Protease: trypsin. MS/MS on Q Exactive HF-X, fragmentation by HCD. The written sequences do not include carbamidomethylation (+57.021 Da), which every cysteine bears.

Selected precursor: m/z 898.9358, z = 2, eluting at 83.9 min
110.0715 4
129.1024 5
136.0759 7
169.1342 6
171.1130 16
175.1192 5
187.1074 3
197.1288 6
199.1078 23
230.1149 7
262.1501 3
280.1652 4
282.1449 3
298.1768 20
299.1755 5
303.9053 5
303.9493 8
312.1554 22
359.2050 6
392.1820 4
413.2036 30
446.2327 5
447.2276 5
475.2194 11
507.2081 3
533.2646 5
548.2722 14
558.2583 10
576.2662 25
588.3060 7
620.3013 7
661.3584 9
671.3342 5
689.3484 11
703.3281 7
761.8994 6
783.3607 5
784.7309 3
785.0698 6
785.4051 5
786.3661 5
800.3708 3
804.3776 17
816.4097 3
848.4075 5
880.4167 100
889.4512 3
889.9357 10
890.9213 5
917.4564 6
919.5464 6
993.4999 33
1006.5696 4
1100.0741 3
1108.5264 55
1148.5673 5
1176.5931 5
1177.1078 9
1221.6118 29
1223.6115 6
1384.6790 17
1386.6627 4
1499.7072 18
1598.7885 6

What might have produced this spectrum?
TPVDYIDLPYSSSPSR
Confidence: confident, 99%

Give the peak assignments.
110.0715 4 unknown
129.1024 5 unknown
136.0759 7 Y immonium
169.1342 6 int. PV-CO
171.1130 16 a2
175.1192 5 y1
187.1074 3 unknown
197.1288 6 int. PV
199.1078 23 b2
230.1149 7 unknown
262.1501 3 y2
280.1652 4 b3-H2O
282.1449 3 unknown
298.1768 20 b3
299.1755 5 unknown
303.9053 5 unknown
303.9493 8 unknown
312.1554 22 int. PVD
359.2050 6 y3
392.1820 4 int. DYI
413.2036 30 b4
446.2327 5 y4
447.2276 5 unknown
475.2194 11 int. PVDY
507.2081 3 int. DYID
533.2646 5 y5
548.2722 14 a5
558.2583 10 b5-H2O
576.2662 25 b5
588.3060 7 int. PVDYI
620.3013 7 y6
661.3584 9 a6
671.3342 5 b6-H2O
689.3484 11 b6
703.3281 7 int. PVDYID
761.8994 6 unknown
783.3607 5 y7
784.7309 3 unknown
785.0698 6 unknown
785.4051 5 unknown
786.3661 5 b7-H2O
800.3708 3 unknown
804.3776 17 b7
816.4097 3 unknown
848.4075 5 y15++
880.4167 100 y8
889.4512 3 unknown
889.9357 10 parent-H2O++
890.9213 5 unknown
917.4564 6 b8
919.5464 6 unknown
993.4999 33 y9
1006.5696 4 unknown
1100.0741 3 unknown
1108.5264 55 y10
1148.5673 5 unknown
1176.5931 5 unknown
1177.1078 9 unknown
1221.6118 29 y11
1223.6115 6 unknown
1384.6790 17 y12
1386.6627 4 unknown
1499.7072 18 y13
1598.7885 6 y14

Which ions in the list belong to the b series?
b2, b3, b4, b5, b6, b7 and b8.

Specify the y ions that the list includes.
y1, y2, y3, y4, y5, y6, y7, y8, y9, y10, y11, y12, y13, y14 and y15.

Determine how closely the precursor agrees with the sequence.
Against the calculated m/z of 898.9387, the error is -3.2 ppm.